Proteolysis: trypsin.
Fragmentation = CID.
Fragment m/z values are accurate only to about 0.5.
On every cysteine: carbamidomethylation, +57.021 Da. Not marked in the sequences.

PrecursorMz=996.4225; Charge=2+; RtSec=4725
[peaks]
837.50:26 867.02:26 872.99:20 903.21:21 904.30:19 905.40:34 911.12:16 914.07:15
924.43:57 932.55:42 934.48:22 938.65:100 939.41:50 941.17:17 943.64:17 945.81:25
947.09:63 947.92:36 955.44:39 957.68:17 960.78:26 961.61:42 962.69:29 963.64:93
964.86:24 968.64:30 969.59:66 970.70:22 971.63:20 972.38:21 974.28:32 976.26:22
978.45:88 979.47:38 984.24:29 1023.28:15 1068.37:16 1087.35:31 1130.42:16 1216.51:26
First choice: DDDDSDIEYSPFFGIEK
Match confidence: 0.90
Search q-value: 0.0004
Stretches of unproven order: D1-I7, P11-K17
Peak labels: 837.50 = y7, 905.40 = b8, 924.43 = y8, 1068.37 = b9, 1087.35 = y9, 1216.51 = y10